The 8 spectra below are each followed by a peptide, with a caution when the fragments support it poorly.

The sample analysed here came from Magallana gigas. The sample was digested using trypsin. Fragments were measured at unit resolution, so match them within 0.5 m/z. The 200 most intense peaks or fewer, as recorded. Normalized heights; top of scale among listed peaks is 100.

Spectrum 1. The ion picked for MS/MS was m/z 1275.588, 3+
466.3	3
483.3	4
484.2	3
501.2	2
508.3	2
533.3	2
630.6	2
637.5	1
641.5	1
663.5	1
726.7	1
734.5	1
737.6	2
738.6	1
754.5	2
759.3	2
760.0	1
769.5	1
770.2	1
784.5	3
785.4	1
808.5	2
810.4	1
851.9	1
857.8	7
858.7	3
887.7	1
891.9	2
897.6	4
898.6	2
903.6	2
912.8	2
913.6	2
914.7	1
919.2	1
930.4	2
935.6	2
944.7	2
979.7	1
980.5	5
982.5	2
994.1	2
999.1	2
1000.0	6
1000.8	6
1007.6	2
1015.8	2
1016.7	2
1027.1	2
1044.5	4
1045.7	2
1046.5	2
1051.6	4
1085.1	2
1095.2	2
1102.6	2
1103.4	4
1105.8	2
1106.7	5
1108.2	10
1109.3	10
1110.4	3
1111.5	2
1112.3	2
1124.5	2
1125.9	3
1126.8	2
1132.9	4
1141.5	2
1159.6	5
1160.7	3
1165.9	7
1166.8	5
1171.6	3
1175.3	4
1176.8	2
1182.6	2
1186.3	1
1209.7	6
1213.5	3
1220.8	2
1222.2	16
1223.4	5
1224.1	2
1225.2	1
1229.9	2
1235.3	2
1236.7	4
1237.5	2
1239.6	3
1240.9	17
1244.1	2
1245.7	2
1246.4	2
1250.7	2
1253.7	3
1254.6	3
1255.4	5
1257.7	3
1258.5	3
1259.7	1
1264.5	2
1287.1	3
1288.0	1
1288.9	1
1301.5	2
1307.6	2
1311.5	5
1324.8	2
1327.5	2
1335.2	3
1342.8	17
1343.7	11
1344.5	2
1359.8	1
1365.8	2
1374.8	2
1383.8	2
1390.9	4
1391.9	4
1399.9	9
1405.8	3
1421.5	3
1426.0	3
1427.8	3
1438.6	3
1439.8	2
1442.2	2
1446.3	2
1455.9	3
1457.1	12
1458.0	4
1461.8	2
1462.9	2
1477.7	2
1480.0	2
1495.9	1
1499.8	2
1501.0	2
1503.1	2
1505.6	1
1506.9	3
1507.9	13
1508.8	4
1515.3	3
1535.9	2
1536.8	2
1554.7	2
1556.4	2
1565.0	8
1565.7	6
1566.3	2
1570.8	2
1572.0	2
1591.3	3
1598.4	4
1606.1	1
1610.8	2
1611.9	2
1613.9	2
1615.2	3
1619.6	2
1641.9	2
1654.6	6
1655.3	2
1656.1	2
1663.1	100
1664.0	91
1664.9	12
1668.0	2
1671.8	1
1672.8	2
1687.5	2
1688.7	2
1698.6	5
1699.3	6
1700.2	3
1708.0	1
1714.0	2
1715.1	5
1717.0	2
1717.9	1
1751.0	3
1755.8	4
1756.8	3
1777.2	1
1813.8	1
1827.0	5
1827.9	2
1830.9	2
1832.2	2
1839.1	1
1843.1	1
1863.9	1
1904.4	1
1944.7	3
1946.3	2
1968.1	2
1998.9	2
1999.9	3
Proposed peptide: no reliable match
Measured neutral mass: 3823.742 Da

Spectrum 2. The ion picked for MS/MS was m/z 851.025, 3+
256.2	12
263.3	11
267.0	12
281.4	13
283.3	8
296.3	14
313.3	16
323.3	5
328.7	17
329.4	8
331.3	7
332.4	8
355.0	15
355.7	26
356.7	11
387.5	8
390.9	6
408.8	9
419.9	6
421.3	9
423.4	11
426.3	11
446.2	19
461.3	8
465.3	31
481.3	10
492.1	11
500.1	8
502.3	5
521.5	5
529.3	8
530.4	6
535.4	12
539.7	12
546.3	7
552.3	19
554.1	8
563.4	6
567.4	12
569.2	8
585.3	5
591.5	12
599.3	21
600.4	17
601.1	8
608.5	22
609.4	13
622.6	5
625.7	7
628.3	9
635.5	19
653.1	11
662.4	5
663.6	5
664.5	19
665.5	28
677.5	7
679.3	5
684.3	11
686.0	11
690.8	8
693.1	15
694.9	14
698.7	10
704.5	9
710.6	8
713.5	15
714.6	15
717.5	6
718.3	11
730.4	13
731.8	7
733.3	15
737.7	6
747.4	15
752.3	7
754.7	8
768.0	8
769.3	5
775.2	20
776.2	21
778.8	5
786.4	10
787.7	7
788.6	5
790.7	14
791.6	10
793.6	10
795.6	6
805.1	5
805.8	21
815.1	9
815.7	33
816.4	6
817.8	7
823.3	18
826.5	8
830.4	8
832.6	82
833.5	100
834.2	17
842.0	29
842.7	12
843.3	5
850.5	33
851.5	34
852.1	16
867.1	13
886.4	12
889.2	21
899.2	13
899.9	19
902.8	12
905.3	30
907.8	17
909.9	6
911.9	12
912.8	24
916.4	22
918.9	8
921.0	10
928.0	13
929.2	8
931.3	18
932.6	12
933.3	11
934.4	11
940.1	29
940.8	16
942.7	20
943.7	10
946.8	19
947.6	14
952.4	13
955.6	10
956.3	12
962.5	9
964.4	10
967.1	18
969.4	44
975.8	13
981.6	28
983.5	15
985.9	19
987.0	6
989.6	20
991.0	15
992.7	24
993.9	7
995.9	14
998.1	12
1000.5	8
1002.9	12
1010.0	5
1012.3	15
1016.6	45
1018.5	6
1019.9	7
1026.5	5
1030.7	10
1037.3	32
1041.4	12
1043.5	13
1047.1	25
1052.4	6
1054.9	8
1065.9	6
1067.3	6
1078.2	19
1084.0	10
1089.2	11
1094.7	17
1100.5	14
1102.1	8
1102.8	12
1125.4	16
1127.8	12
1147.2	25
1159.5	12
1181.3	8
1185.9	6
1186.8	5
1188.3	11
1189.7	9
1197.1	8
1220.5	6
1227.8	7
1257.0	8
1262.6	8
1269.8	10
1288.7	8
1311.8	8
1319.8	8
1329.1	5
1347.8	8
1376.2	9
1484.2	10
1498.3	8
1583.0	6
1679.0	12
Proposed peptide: no confident match
Measured neutral mass: 2550.053 Da

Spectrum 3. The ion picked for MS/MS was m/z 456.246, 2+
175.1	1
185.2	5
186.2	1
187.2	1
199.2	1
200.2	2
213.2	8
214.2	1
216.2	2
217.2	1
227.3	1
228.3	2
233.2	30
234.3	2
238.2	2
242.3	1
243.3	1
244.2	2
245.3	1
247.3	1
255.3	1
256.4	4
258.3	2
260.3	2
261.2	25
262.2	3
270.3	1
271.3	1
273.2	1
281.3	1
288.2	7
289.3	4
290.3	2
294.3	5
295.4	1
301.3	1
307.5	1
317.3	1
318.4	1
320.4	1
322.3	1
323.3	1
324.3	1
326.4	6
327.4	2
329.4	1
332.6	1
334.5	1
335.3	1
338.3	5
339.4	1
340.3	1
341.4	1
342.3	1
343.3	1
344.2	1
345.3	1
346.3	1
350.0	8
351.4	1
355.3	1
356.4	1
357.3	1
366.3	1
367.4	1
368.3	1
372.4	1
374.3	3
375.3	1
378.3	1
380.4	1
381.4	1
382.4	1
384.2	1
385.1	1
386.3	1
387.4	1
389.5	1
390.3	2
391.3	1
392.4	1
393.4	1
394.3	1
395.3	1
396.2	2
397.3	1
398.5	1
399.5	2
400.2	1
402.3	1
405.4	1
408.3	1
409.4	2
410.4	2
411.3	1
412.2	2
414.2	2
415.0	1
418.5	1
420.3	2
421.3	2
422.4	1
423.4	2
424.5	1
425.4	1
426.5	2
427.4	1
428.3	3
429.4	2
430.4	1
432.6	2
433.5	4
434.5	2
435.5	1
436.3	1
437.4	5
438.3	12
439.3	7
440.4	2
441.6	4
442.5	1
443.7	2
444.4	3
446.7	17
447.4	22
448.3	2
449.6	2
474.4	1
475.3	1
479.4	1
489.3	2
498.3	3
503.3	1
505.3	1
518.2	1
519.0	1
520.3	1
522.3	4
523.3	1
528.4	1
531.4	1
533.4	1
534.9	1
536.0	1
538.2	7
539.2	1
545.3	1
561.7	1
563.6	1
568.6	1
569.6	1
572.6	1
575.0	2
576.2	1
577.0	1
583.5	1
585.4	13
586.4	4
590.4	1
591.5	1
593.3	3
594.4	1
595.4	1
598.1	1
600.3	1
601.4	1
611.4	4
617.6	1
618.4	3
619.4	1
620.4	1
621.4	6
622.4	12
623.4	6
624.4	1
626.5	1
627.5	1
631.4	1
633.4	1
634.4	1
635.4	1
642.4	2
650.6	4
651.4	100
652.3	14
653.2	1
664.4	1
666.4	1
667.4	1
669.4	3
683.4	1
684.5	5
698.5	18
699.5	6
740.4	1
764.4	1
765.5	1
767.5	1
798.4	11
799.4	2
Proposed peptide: IFLDEFK
Estimated confidence: 35%
Other candidates: FIELFDK, probability 20%
The fragments do not clearly separate these candidates.
Measured neutral mass: 910.477 Da
Fragment annotation (top candidate): 294.3 [y(2)], 538.2 [y(4)], 651.4 [y(5)], 798.4 [y(6)], 261.2 [b(2)], 374.3 [b(3)], 618.4 [b(5)], 233.2 [a(2)], 447.4 [prec-18^2], 375.3 [b(3) iso1], 539.2 [y(4) iso1], 619.4 [b(5) iso1], 652.3 [y(5) iso1], 799.4 [y(6) iso1]

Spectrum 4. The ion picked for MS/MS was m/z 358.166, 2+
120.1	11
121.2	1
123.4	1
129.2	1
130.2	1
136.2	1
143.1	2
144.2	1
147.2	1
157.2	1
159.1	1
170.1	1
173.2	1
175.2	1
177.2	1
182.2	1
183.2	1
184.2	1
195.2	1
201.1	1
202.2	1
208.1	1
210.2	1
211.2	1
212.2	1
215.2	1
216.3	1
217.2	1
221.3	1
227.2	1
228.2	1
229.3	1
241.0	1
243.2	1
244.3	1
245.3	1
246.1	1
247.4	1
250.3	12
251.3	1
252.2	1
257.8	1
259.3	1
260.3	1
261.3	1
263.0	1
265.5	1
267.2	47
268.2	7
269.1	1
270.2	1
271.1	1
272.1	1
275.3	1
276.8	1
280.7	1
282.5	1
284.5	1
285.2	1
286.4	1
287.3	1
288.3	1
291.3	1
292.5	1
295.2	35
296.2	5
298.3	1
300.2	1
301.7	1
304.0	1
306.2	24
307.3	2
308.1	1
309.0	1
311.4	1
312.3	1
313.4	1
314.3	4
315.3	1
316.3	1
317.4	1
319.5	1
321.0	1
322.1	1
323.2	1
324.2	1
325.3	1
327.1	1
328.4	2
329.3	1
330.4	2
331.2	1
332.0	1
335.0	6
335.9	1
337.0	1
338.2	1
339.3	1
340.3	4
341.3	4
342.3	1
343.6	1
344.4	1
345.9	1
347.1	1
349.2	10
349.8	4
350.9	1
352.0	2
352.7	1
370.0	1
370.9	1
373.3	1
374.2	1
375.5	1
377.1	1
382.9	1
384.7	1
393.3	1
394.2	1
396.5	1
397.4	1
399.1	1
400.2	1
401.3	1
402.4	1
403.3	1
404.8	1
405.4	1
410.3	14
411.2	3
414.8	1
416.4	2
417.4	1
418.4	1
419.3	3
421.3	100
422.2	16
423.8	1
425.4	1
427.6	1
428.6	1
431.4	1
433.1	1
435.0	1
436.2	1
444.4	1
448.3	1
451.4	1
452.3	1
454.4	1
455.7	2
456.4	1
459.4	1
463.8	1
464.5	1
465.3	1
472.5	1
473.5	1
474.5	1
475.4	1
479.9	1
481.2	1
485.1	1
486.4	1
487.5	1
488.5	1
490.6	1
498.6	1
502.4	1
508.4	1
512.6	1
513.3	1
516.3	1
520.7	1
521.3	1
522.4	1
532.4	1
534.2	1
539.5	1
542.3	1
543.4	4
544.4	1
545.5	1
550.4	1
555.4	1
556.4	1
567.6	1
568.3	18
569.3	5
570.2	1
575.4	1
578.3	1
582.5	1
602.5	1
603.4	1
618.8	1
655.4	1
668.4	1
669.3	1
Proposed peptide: unknown
Measured neutral mass: 714.317 Da

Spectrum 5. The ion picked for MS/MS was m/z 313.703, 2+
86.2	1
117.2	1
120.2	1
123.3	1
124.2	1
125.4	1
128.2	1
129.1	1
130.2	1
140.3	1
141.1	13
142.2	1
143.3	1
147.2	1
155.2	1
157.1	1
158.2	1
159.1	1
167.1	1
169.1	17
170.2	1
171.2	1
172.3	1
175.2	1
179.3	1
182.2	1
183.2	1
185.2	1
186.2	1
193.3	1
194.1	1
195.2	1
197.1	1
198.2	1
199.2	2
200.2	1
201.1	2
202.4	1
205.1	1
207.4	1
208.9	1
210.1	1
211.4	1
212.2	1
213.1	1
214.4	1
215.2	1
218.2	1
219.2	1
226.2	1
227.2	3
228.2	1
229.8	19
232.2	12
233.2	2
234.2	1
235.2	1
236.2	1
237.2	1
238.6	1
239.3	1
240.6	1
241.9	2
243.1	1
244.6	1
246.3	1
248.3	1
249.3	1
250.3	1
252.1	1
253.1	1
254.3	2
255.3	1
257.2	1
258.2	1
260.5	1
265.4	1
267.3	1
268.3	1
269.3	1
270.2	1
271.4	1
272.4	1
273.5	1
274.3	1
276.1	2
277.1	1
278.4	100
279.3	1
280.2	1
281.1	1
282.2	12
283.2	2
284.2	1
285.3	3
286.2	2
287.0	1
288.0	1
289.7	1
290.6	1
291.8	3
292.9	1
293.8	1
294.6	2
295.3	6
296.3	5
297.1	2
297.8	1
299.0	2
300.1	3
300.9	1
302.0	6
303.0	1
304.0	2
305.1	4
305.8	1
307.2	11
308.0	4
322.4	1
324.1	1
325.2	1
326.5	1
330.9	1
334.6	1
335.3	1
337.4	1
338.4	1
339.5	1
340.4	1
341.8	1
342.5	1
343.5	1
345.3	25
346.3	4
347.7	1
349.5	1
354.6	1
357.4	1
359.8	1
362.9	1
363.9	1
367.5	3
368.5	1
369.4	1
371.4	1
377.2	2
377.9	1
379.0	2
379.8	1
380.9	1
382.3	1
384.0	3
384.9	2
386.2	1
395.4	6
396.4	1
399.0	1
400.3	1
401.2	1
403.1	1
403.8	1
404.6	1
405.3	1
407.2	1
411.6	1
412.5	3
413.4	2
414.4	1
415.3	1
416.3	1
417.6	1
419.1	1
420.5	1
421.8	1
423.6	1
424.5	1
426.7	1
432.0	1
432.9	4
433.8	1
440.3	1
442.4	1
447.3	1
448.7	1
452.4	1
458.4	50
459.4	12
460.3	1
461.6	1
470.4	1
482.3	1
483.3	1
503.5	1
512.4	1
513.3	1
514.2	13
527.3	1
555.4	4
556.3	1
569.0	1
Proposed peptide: no confident match
Measured neutral mass: 625.391 Da

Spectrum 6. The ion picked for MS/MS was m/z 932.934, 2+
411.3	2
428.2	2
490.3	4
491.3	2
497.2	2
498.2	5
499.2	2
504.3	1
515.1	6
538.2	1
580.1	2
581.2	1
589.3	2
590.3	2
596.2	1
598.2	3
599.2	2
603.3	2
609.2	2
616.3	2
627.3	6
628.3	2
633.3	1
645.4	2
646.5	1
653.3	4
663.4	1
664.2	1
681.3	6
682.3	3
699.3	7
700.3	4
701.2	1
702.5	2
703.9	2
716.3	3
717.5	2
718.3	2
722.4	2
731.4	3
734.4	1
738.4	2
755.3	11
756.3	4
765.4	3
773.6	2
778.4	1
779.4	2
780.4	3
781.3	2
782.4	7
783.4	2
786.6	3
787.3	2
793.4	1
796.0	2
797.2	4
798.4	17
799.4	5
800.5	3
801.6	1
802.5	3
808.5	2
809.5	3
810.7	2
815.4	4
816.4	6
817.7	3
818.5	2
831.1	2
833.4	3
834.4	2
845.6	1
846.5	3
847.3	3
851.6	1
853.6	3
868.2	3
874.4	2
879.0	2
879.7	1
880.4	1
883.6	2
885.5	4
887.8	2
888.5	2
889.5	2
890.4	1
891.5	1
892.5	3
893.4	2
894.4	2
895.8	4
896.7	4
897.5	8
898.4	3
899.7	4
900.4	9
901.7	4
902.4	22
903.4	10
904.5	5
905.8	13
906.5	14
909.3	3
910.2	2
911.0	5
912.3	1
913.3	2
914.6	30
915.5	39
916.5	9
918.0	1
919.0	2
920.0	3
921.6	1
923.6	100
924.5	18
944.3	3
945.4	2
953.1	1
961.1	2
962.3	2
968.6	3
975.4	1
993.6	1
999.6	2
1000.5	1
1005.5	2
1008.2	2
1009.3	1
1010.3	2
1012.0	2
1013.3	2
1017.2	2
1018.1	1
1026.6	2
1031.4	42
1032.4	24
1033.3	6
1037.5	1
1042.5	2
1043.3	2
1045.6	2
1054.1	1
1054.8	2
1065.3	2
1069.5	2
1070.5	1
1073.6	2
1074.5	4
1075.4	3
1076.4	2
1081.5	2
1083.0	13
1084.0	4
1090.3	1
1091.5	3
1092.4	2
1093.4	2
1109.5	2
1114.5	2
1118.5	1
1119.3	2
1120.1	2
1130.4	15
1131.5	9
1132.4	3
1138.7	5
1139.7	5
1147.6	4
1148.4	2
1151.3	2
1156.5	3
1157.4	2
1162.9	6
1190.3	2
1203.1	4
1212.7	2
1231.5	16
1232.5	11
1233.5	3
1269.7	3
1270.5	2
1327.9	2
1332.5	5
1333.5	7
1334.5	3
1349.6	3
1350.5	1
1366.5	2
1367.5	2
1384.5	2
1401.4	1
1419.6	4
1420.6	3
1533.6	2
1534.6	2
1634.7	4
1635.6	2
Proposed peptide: not identified
Measured neutral mass: 1863.853 Da

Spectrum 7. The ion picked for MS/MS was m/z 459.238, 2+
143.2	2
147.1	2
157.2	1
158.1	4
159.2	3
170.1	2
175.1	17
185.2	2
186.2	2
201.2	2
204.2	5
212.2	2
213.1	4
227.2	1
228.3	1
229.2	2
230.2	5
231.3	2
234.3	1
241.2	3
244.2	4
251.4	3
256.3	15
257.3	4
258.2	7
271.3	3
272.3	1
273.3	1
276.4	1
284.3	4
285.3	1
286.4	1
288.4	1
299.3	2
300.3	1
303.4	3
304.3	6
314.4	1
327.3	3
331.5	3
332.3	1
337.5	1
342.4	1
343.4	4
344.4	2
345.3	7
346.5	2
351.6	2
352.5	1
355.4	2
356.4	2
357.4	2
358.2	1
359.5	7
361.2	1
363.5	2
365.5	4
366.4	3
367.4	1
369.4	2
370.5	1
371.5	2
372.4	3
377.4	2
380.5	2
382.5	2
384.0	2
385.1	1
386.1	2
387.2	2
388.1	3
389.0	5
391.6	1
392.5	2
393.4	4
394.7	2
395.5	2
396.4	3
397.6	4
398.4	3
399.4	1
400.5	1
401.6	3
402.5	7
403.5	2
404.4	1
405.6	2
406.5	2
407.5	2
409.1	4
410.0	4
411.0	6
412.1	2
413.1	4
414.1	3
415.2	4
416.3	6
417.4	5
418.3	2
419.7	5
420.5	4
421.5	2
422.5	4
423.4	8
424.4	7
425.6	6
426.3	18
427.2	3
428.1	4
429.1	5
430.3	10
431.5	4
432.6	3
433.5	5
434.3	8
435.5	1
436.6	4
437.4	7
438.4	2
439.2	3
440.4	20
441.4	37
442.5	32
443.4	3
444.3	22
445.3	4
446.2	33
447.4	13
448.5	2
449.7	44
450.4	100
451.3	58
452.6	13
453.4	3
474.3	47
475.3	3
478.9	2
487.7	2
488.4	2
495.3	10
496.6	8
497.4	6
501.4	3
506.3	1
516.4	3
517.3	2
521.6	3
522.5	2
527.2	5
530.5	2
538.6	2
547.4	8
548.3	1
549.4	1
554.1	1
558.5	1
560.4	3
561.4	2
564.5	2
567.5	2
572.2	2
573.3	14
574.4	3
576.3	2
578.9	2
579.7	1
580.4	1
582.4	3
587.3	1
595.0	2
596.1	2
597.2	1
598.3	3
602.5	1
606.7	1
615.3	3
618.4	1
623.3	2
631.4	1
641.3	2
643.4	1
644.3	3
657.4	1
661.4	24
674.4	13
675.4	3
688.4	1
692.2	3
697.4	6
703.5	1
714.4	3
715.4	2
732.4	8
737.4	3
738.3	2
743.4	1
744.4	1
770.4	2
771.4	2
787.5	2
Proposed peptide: no confident match
Measured neutral mass: 916.461 Da

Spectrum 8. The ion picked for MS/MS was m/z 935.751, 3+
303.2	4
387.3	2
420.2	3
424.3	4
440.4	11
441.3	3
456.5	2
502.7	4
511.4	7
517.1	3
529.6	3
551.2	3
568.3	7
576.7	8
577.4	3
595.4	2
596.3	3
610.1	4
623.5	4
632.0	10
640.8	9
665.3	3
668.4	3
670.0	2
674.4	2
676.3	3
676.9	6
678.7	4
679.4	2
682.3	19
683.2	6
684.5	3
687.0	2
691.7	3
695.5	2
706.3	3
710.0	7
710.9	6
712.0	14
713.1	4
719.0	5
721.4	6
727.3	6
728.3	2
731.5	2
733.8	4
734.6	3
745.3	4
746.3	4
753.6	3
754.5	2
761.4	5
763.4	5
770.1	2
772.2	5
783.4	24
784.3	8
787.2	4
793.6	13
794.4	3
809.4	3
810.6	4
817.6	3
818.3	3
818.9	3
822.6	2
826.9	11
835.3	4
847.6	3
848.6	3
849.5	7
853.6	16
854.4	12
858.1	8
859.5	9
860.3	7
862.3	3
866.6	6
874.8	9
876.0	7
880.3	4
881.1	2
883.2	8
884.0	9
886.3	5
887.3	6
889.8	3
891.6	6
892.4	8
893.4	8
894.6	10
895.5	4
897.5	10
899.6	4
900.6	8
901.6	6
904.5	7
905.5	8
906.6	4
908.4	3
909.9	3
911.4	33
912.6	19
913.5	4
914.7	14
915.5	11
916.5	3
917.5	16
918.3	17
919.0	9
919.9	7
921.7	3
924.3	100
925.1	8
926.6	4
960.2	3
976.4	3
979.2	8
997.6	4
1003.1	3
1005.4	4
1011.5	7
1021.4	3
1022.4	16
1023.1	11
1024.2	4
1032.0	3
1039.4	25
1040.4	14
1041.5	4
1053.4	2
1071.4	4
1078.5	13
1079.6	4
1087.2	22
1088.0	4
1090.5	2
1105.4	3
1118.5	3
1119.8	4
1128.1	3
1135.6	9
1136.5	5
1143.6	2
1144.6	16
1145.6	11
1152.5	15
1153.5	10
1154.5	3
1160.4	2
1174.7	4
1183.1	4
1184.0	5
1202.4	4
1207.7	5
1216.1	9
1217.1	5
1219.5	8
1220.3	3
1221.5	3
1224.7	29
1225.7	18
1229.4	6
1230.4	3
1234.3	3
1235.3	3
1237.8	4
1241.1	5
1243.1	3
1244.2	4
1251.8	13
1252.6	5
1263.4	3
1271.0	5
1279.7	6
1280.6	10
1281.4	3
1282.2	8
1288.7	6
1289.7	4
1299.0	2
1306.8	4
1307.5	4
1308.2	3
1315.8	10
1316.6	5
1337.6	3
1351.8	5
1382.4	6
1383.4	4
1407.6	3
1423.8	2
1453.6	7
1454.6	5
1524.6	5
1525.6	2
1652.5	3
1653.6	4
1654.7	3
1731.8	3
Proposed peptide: unidentified
Measured neutral mass: 2804.231 Da